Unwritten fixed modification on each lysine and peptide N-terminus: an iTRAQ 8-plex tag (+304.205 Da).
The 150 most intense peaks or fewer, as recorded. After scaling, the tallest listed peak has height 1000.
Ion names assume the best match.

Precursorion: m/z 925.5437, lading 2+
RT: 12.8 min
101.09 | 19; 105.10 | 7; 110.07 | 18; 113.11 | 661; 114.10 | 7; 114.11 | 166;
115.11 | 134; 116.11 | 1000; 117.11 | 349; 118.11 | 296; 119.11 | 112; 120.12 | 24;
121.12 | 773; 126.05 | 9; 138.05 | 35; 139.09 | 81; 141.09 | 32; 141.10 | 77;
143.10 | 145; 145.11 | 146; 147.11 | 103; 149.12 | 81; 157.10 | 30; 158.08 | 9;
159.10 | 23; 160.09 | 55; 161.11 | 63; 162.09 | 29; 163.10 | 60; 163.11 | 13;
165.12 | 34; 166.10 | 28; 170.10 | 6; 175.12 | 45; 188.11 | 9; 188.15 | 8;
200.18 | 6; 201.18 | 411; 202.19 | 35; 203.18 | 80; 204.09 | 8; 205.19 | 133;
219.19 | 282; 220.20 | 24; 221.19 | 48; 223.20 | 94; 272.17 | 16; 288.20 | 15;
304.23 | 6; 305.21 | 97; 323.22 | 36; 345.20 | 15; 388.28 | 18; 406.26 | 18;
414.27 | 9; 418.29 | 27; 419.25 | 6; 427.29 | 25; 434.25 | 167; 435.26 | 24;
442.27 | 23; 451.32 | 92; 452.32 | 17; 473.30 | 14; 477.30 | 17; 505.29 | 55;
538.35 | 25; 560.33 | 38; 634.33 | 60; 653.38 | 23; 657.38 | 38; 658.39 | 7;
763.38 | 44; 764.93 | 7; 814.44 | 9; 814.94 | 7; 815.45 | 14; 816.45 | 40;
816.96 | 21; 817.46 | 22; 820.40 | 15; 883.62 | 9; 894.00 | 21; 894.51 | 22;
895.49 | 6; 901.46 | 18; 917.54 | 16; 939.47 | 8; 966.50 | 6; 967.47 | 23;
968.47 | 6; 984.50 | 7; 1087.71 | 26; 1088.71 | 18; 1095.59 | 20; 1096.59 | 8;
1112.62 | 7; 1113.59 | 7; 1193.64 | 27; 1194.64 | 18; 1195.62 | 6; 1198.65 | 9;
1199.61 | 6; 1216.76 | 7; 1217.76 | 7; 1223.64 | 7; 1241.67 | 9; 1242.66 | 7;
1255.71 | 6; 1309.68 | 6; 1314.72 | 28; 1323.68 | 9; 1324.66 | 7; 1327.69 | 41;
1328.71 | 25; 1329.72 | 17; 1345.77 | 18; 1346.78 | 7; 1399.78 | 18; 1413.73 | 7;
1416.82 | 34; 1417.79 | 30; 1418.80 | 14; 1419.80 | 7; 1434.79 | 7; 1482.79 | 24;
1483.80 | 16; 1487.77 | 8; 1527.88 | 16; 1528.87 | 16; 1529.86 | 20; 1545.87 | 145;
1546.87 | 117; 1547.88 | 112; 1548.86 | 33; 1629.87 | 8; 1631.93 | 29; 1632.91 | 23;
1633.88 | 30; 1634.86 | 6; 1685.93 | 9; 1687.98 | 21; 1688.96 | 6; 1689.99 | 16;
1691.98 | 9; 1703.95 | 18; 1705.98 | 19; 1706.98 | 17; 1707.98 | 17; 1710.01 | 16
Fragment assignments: 451.32 = y1, 883.62 = y2, 1087.71 = y4, 1216.76 = y5, 1345.77 = y6, 1416.82 = y7, 434.25 = b1, 505.29 = b2, 634.33 = b3, 763.38 = b4, 820.40 = b5, 967.47 = b6, 1399.78 = b7, 406.26 = a1, 477.30 = a2, 939.47 = a6, 305.21 = whole tag, 113.11 = reporter ion, 114.10 = reporter ion, 114.11 = reporter ion, 115.11 = reporter ion, 116.11 = reporter ion, 117.11 = reporter ion, 118.11 = reporter ion, 119.11 = reporter ion, 120.12 = reporter ion, 121.12 = reporter ion, 435.26 = b1 13C, 452.32 = y1 13C, 968.47 = b6 13C, 1088.71 = y4 13C
Top hit: EAEEGFKK 90%
Mods: only the fixed ones
Molecular formula: C62[13C]21H136N19[15N]3O24
Theoretical neutral mass: 1849.0713 Da
Precursor error: +0.8 ppm
Intensity explained: 52%
Bond coverage: 7 of 7
Measured neutral mass: 1849.073 Da

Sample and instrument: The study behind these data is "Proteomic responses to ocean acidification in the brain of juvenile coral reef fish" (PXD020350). Sample species: Acanthochromis polyacanthus. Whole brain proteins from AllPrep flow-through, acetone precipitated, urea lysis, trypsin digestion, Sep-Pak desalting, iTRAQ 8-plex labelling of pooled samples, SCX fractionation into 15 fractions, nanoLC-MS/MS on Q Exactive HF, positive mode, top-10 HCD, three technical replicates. The sample: material: whole brain; time: juvenile, 5 weeks old; extract: protein, tryptic peptides, SCX fractionated; mixed channels: control and elevated CO2 (short-term, long-term, inter-generational) for sensitive and tolerant parental phenotypes. enzyme=trypsin. Spectra were acquired on Q Exactive HF.